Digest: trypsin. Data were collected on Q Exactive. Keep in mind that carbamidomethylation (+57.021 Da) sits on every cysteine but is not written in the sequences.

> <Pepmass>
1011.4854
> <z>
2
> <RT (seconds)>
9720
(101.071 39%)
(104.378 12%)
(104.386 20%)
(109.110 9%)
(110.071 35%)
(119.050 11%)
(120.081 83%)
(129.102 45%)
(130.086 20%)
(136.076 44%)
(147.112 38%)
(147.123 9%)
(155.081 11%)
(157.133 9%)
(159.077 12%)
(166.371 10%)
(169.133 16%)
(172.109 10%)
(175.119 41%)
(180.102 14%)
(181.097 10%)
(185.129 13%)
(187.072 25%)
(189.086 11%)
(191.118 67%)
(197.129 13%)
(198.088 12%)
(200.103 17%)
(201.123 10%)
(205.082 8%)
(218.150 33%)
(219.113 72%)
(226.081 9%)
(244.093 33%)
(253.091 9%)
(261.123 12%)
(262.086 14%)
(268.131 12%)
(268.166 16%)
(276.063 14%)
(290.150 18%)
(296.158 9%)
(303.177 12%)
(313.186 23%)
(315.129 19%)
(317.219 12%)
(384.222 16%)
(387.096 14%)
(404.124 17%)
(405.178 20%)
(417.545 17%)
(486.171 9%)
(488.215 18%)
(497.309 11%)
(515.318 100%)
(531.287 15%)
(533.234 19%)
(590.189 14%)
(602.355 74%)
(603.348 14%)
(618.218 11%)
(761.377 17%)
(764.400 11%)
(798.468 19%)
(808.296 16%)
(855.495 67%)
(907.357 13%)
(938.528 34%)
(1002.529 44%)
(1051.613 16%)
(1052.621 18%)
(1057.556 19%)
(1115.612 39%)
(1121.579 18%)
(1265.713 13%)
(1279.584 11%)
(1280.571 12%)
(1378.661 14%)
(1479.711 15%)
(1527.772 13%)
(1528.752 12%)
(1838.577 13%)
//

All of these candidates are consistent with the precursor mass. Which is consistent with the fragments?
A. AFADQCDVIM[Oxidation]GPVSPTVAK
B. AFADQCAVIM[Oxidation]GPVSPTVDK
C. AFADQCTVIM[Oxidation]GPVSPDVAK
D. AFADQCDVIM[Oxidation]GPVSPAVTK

Best fit: A
b and y ions matched: 15 for A, 5 for B, 7 for C and 13 for D.

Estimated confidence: almost certain
Peak annotations: 101.071 (Imm-Q), 120.081 (Imm-F), 129.102 (y1-H2O), 130.086 (y1-NH3), 147.112 (y1), 155.081 (internal GP), 159.077 (internal AD-CO), 169.133 (internal PV-CO), 187.072 (internal AD), 191.118 (a2), 197.129 (internal PV), 201.123 (y2-NH3), 218.150 (y2), 219.113 (b2), 244.093 (internal DQ), 276.063 (internal CD), 290.150 (b3), 315.129 (internal ADQ), 317.219 (y3), 404.124 (internal DQC), 405.178 (b4), 488.215 (internal CDVI), 497.309 (y5-H2O), 515.318 (y5), 533.234 (b5), 602.355 (y6), 798.468 (y8), 808.296 (b7), 855.495 (y9), 907.357 (b8), 938.528 (y10-CH4SO), 1002.529 (y10), 1051.613 (y11-CH4SO), 1052.621 (y11-CH4SO 13C), 1115.612 (y11), 1265.713 (y13-CH4SO)